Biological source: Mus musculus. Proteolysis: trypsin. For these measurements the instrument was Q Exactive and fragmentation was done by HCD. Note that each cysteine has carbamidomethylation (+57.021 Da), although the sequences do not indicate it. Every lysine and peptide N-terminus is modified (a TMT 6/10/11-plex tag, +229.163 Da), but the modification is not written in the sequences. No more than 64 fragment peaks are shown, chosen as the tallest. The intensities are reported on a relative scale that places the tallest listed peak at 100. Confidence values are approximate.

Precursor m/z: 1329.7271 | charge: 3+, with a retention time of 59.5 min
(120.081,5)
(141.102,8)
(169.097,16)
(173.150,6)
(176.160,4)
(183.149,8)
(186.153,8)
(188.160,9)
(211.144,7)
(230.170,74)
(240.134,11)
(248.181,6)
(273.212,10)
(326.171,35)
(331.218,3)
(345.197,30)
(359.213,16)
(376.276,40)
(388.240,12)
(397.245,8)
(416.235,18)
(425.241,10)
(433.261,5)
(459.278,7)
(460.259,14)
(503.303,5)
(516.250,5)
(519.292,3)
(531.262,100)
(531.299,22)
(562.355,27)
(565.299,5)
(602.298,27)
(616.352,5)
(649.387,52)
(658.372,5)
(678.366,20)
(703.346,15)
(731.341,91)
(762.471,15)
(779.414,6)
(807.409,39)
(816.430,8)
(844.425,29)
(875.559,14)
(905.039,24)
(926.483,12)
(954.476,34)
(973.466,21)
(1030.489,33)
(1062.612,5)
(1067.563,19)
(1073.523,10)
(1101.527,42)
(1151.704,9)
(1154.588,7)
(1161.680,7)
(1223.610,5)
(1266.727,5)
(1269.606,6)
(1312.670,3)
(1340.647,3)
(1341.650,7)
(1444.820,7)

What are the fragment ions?
mz,ion
376.276,y1+ +K
562.355,y2+ +W
649.387,y3+ +S
762.471,y4+ +I
875.559,y5+ +I
1151.704,y7+ +YI
1266.727,y8+ +D
905.039,y11++ +ANK
1062.612,y14++ +SLD
1161.680,y16++ +VV
345.197,b1+ +D
416.235,b2+ +A
531.262,b3+ +D
602.298,b4+ +A
731.341,b5+ +E
844.425,b6+ +I
973.466,b7+ +E
1030.489,b8+ +G
1101.527,b9+ +A
1269.606,b11+ +PA
1340.647,b12+ +A
388.240,a2+
703.346,a5+
816.430,a6+
141.102,internal AP-CO
169.097,internal AP
183.149,internal PL-CO
211.144,internal PL
240.134,internal APA
326.171,internal PLD
425.241,internal PLDV
565.299,internal PAAPLD
658.372,internal DANK
230.170,tag ion

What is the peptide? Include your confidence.
DADAEIEGAPAAPLDVVSLDANKDYIIISWK (near certain)

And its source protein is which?
Myomesin-1 (Myom1, Q62234), residues 481 to 511.